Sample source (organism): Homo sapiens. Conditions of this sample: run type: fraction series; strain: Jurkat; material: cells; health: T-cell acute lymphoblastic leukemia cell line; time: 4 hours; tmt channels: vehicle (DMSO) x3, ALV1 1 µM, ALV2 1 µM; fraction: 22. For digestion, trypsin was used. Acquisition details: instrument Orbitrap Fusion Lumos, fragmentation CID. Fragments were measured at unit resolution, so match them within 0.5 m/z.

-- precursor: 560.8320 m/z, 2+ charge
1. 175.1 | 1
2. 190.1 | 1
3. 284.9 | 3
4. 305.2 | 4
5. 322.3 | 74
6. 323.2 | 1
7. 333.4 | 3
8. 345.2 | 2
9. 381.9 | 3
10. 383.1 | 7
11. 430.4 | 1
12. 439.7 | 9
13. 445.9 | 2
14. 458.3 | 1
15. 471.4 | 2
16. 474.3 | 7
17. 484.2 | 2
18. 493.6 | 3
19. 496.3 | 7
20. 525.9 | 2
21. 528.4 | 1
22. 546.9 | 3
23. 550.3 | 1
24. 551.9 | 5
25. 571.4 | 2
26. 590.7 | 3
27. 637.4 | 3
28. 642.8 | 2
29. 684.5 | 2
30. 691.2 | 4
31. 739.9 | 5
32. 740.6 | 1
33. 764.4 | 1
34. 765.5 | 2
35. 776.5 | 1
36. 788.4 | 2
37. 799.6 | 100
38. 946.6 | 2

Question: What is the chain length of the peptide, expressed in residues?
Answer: 7 amino acid residues.

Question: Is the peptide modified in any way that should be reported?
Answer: Yes, it bears a TMT 6/10/11-plex tag on the N-terminus.

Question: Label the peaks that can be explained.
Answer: y1 = 175.1, y2 = 322.3, b2 = 458.3, b3 = 571.4, b4 = 684.5, b5 = 799.6, b6 = 946.6, y2-NH3 = 305.2, p-H2O++ = 551.9

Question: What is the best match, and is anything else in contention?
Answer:
* [TMT6plex]-DLIIDFR (almost certain)